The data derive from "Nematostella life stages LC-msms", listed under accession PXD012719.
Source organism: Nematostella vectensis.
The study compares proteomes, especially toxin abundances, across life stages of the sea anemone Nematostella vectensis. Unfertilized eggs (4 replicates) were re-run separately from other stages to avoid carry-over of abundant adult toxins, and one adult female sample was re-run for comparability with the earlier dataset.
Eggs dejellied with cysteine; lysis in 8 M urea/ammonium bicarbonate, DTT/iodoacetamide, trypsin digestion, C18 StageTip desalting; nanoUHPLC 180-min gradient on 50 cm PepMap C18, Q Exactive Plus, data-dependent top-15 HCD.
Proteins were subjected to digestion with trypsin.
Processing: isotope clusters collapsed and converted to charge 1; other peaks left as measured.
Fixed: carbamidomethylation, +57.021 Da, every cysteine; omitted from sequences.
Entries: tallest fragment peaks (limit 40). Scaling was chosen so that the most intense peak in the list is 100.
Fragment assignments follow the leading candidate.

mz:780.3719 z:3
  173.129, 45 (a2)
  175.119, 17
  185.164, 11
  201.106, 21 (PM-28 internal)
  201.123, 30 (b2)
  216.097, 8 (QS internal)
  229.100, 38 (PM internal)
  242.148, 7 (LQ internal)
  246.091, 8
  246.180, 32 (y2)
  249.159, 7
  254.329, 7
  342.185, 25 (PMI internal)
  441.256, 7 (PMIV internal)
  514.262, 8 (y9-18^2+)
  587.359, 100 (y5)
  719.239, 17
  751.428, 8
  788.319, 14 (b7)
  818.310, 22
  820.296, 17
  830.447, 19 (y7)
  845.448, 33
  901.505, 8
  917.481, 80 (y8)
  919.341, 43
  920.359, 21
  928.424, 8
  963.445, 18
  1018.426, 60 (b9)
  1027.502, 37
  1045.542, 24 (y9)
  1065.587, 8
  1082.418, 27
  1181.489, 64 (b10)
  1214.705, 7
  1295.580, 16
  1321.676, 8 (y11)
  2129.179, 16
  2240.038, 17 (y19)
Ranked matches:
* VTGDYDHMVYLQSNEPMIVK | 0.99
Formula: C103H159N25O33S2; Monoisotopic mass: 2338.0974 Da; Mass error: -1.5 ppm; Protein's organism: Nematostella vectensis; Neutral mass: 2338.094 Da